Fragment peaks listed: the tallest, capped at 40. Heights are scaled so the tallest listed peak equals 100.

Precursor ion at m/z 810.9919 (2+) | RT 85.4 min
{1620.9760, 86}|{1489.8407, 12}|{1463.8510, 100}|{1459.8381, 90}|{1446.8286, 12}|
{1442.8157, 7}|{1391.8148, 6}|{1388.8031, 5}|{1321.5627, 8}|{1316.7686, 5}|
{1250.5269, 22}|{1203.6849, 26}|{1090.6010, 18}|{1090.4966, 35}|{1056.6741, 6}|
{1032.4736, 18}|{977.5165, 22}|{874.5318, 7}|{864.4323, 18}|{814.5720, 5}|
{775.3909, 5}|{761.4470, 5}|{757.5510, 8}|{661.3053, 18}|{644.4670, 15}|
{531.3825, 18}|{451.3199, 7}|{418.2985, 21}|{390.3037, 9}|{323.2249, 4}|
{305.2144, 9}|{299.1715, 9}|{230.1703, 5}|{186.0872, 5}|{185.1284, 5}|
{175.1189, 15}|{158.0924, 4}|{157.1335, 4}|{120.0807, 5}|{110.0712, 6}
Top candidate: [TMTpro]-LLILGGANINYR
Est. probability: 99%
Modified residues: a TMTpro tag on the N-terminus
Chemical formula: C68[13C]7H126N18[15N]2O19
Calculated mass: 1619.9684 Da
Precursor error: +0.5 ppm
Intensity explained: 43%
Bond coverage: 7 of 11
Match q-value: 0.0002
Species: Rattus norvegicus
Neutral mass: 1619.969 Da
Annotation:
{1620.9760, 86} precursor+|{1489.8407, 12} unknown|{1463.8510, 100} unknown|{1459.8381, 90} unknown|{1446.8286, 12} unknown|
{1442.8157, 7} unknown|{1391.8148, 6} unknown|{1388.8031, 5} unknown|{1321.5627, 8} unknown|{1316.7686, 5} unknown|
{1250.5269, 22} unknown|{1203.6849, 26} y11+|{1090.6010, 18} y10+|{1090.4966, 35} unknown|{1056.6741, 6} b8+|
{1032.4736, 18} unknown|{977.5165, 22} y9+|{874.5318, 7} unknown|{864.4323, 18} y8+|{814.5720, 5} b5+|
{775.3909, 5} unknown|{761.4470, 5} unknown|{757.5510, 8} b4+|{661.3053, 18} unknown|{644.4670, 15} b3+|
{531.3825, 18} b2+|{451.3199, 7} unknown|{418.2985, 21} b1+|{390.3037, 9} a1+|{323.2249, 4} unknown|
{305.2144, 9} intact tag|{299.1715, 9} internal ANI|{230.1703, 5} unknown|{186.0872, 5} internal GGA|{185.1284, 5} unknown|
{175.1189, 15} y1+|{158.0924, 4} y1-NH3+|{157.1335, 4} unknown|{120.0807, 5} unknown|{110.0712, 6} unknown

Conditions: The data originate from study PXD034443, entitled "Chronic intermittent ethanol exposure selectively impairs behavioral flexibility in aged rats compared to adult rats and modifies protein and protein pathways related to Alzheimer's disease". Taxonomy: Rattus norvegicus. Recorded for this sample: material: hippocampus; time: aged (70 weeks old at start); tmt mix: ethanol gavage and water gavage rats; fraction: 4. Cleavage enzyme: trypsin. Spectra from Q Exactive HF.